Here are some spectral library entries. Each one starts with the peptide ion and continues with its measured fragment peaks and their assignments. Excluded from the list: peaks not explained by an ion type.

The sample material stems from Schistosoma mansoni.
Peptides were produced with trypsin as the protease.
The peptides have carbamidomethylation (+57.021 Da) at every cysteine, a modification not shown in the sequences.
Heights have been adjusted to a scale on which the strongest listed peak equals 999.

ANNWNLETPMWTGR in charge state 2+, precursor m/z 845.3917
(175.12,999) [y(1)],(186.09,528) [b(2)],(300.13,184) [b(3)],(333.19,177) [y(3)],(747.36,846) [y(6)],(848.41,617) [y(7)]
(977.45,810) [y(8)],(1090.54,395) [y(9)],(1204.58,756) [y(10)]
Match confidence: 99%

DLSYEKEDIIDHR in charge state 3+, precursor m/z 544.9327
(136.08,303) [Y immonium],(175.12,453) [y(1)],(199.18,169) [II-CO internal],(201.12,999) [a(2)],(223.11,296) [SY-CO internal],(227.18,114) [II internal]
(229.12,143) [b(2)],(240.13,165) [EK-H2O internal],(251.10,105) [SY internal],(258.14,58) [EK internal],(294.17,48) [y(2)-H2O],(295.15,42) [y(2)-NH3]
(312.18,980) [y(2)],(373.17,38) [KED internal],(427.21,114) [y(3)],(540.29,109) [y(4)],(653.37,110) [y(5)],(768.40,157) [y(6)]
(865.39,40) [b(7)],(879.43,45) [y(7)-H2O],(897.44,212) [y(7)],(980.43,64) [b(8)],(1025.54,174) [y(8)],(1404.68,44) [y(11)]
Match confidence: 99%